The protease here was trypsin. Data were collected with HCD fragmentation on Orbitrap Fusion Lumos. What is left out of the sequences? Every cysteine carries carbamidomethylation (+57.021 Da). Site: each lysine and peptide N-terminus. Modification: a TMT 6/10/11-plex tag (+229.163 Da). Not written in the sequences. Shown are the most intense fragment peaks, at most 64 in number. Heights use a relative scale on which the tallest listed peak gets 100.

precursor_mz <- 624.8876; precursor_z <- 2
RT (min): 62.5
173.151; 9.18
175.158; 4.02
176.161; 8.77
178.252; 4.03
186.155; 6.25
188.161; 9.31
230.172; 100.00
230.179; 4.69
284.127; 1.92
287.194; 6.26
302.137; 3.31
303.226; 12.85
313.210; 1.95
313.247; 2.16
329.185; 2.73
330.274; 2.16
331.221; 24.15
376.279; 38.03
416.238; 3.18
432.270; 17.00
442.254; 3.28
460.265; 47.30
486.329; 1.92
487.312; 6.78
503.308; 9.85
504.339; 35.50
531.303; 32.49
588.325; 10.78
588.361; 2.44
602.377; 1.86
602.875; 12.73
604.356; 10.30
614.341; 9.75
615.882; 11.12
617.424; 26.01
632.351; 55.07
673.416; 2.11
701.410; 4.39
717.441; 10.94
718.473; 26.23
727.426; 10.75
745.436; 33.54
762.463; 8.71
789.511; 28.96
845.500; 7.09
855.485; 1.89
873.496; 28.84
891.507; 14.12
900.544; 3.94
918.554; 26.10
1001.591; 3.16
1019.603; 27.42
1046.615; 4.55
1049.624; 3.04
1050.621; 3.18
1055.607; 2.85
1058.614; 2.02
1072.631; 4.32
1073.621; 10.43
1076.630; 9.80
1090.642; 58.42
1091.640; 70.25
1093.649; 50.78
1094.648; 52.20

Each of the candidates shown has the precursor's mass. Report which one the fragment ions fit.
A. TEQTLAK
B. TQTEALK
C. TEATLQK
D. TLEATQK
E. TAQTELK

It's C: TEATLQK. The b and y ions that match come to 7 for A, 4 for B, 12 for C, 6 for D and 4 for E.

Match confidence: 99%
Explained peaks:
376.279 → y1
504.339 → y2
617.424 → y3
718.473 → y4
789.511 → y5
918.554 → y6
331.221 → b1
460.265 → b2
531.303 → b3
632.351 → b4
745.436 → b5
873.496 → b6
486.329 → y2-H2O
487.312 → y2-NH3
900.544 → y6-H2O
442.254 → b2-H2O
614.341 → b4-H2O
727.426 → b5-H2O
855.485 → b6-H2O
303.226 → a1
432.270 → a2
503.308 → a3
604.356 → a4
717.441 → a5
845.500 → a6
615.882 → precursor-H2O^2
284.127 → int EAT-H2O
302.137 → int EAT
230.172 → cleaved tag